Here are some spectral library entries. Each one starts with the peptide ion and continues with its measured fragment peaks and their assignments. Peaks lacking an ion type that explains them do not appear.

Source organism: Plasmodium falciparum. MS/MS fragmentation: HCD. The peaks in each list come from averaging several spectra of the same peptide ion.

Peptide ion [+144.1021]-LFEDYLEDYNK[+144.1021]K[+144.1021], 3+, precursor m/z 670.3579
136.076, 73 <Y immonium> | 145.108, 45 <intact tag> | 258.194, 20 <b1> | 277.118, 8 <FE internal> | 291.215, 91 <y1> |
339.231, 6 <y3²⁺> | 405.258, 37 <b2> | 420.763, 100 <y4²⁺> | 478.276, 19 <y5²⁺> | 534.307, 17 <b3> |
542.797, 17 <y6²⁺> | 563.412, 18 <y2> | 599.344, 21 <y7²⁺> | 649.332, 60 <b4> | 664.685, 14 <parent-NH3³⁺> |
665.018, 21 <parent-NH3³⁺ iso1> | 677.458, 18 <y3> | 680.872, 28 <y8²⁺> | 738.385, 13 <y9²⁺> | 738.886, 15 <y9²⁺ iso1> |
784.401, 16 <a5> | 802.907, 15 <y10²⁺> | 812.393, 22 <b5> | 840.518, 22 <y4> | 876.439, 34 <y11²⁺> |
925.479, 9 <b6> | 955.547, 17 <y5> | 1084.590, 16 <y6>
Reliability: very high

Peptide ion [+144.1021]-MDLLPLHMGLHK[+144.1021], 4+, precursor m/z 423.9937
145.108, 10 <intact tag> | 214.641, 6 <y2²⁺> | 223.156, 3 <LH-CO internal> | 248.155, 2 <a1> | 251.151, 11 <LH internal> |
269.108, 16 <HM internal> | 276.151, 5 <b1> | 291.216, 55 <y1> | 326.129, 3 <HMG internal> | 348.204, 4 <PLH internal> |
365.215, 5 <y5²⁺> | 382.193, 3 <LHM internal> | 391.178, 100 <b2> | 410.265, 9 <y2-H2O> | 428.276, 46 <y2> |
433.745, 28 <y6²⁺> | 439.213, 5 <LHMG internal> | 476.268, 12 <a3> | 490.288, 6 <y7²⁺> | 504.263, 49 <b3> |
536.268, 3 <PLHMG internal> | 538.814, 9 <y8²⁺> | 541.361, 8 <y3> | 589.353, 4 <a4> | 598.382, 49 <y4> |
617.348, 16 <b4> | 649.352, 2 <PLHMGL internal> | 729.423, 33 <y5> | 827.486, 2 <b6> | 866.483, 4 <y6>
Reliability: very high

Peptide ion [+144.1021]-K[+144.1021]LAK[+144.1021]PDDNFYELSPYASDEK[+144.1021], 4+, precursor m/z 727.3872
233.127, 8 <PY-CO internal> | 261.122, 9 <PY internal> | 420.257, 11 <y2> | 468.231, 19 <y7-H2O²⁺> | 477.237, 100 <y7²⁺> |
520.753, 17 <y8²⁺> | 535.281, 14 <y3> | 585.318, 40 <b11³⁺> | 622.313, 39 <y4> | 623.013, 26 <b12³⁺> |
652.025, 17 <b13³⁺> | 675.338, 5 <y5-H2O> | 693.354, 28 <y5> | 722.881, 16 <parent-H2O⁴⁺> | 723.133, 33 <parent-NH3⁴⁺> |
723.383, 27 <parent-NH3⁴⁺ iso1> | 731.421, 17 <b9²⁺> | 812.953, 14 <b10²⁺> | 856.416, 16 <y6> | 877.474, 49 <b11²⁺> |
877.977, 66 <b11²⁺ iso1> | 934.014, 45 <b12²⁺> | 934.518, 62 <b12²⁺ iso1> | 953.468, 51 <y7> | 968.528, 44 <b13-H2O²⁺> |
977.533, 48 <b13²⁺> | 978.033, 86 <b13²⁺ iso1>
Reliability: very high

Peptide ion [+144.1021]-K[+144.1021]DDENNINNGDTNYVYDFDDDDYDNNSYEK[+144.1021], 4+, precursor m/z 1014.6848
102.055, 7 <E immonium> | 136.076, 100 <Y immonium> | 145.109, 13 <intact tag> | 184.072, 8 <NS-H2O internal> | 200.140, 8 <NI-CO internal> |
202.083, 9 <NS internal> | 216.099, 12 <TN internal> | 226.083, 7 <EN-H2O internal> | 228.135, 10 <NI internal> | 229.094, 21 <NN internal> |
230.078, 14 <DN internal> | 231.062, 7 <DD internal> | 235.109, 10 <DF-CO internal> | 244.094, 10 <EN internal> | 251.104, 10 <SY internal> |
263.104, 8 <DF internal> | 279.099, 15 <YD internal> | 291.216, 77 <y1> | 346.089, 8 <DDD internal> | 378.131, 7 <DFD internal> |
402.248, 16 <y2-H2O> | 420.259, 31 <y2> | 502.750, 35 <b6²⁺> | 532.334, 8 <b2> | 559.292, 12 <b7²⁺> |
583.323, 28 <y3> | 616.314, 13 <b8²⁺> | 647.362, 18 <b3> | 670.356, 31 <y4> | 750.846, 8 <b11-NH3²⁺> |
759.358, 14 <b11²⁺> | 759.857, 16 <b11²⁺ iso1> | 784.401, 15 <y5> | 801.373, 9 <b12-NH3²⁺> | 857.895, 7 <b13-H2O²⁺> |
858.393, 17 <b13-NH3²⁺> | 866.902, 21 <b13²⁺> | 867.401, 38 <b13²⁺ iso1> | 881.417, 7 <y6-NH3> | 890.450, 7 <b5> |
898.444, 17 <y6> | 939.923, 8 <b14-NH3²⁺> | 940.425, 13 <b14-NH3²⁺ iso1> | 948.437, 19 <b14²⁺> | 948.935, 26 <b14²⁺ iso1> |
996.444, 9 <y7-NH3> | 1004.493, 21 <b6> | 1117.579, 17 <b7> | 1176.530, 9 <y8> | 1231.624, 11 <b8>
Reliability: very high